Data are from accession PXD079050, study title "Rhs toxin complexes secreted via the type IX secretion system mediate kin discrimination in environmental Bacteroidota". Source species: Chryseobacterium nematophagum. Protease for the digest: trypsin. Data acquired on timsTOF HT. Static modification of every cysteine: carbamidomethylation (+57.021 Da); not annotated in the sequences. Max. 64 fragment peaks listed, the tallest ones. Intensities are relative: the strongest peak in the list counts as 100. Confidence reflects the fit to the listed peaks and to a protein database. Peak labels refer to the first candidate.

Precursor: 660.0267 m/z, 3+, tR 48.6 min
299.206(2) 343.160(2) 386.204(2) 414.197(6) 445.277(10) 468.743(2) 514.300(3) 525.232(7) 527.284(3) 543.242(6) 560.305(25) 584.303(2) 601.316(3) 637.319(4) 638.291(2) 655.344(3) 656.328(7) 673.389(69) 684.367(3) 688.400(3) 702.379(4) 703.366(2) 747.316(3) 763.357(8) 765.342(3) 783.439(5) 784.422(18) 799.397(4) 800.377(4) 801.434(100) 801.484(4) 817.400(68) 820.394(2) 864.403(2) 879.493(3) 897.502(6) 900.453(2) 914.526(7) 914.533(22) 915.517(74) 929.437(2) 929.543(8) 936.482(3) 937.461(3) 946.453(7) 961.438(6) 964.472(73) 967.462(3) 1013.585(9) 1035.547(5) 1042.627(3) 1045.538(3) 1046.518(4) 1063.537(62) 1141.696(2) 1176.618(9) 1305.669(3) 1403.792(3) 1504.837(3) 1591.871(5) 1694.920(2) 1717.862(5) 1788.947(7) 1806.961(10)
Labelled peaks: b3 at 299.206; int LDN at 343.160; int AVNT at 386.204; int LDNA at 414.197; y4 at 445.277; b5 at 514.300; y5 at 560.305; b6-NH3 at 584.303; y6 at 673.389; b7-H2O at 684.367; b7 at 702.379; y7-H2O at 783.439; y7-NH3 at 784.422; b8-H2O at 799.397; b8-NH3 at 800.377; y7 at 801.434; b8 at 817.400; y8-NH3 at 897.502; y8 at 914.533; a9 at 936.482; b9-H2O at 946.453; b9 at 964.472; y9 at 1013.585; a10 at 1035.547; b10-H2O at 1045.538; b10-NH3 at 1046.518; b10 at 1063.537; b11 at 1176.618; b16 at 1717.862
What it could be:
1. KAVNTSTDFVIQLDNAIK picked at isotope +1 (confidence 90%)
Modified residues: none; Chemical formula: C87H145N23O29; Share of listed intensity explained: 72%; Observed mass: 1977.058 Da (M+1 peak); Stretches of unproven order: K1-V3, N4-T5, S6-T7, N15-A16, I17-K18